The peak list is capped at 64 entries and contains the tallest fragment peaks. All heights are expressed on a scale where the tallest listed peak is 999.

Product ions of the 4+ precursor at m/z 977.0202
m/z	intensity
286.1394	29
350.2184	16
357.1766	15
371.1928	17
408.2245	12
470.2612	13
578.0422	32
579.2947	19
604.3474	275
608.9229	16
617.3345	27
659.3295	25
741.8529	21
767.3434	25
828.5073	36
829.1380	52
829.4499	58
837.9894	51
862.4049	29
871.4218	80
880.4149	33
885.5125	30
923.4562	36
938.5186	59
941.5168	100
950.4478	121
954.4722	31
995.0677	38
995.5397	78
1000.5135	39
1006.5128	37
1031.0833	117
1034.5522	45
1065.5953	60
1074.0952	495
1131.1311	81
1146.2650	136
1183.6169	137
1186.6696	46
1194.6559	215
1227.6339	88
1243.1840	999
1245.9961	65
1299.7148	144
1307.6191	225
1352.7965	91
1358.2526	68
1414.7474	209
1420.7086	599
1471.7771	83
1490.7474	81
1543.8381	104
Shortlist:
1) VADALASAAGHLDDLPGALSALSDLHAHKLRVDPVNFK - highly likely
Calculated mass: 3904.0595 Da | Mass error: -2.0 ppm | Organism: Mus musculus | Order taken from the database: V1-D3, A6-L12, G17-L19, S23-A27, H28-D33, P34-V35, N36-K38
Fragment matches:
b3: 286.1394
b4: 357.1766
internal-ADAL: 371.1928
y3: 408.2245
b5: 470.2612
y5: 604.3474
y23+++: 829.1380
b20++: 923.4562
y16++: 938.5186
y17++: 995.0677
b22-H2O++: 1006.5128
y19-NH3++: 1065.5953
y19++: 1074.0952
y34+++: 1183.6169
y22++: 1194.6559
y23++: 1243.1840
y24++: 1299.7148
b14: 1307.6191
y11: 1352.7965
y26++: 1414.7474
b15: 1420.7086
y13-NH3: 1543.8381

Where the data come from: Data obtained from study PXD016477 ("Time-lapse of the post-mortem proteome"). Organism: Mus musculus. Recorded for this sample: strain: CBB6F1; material: mandible (dentary); genotype: wild type; treatment: post-mortem at 21 °C; time: 24 h post-mortem. Protease: trypsin. For these measurements the instrument was Q Exactive.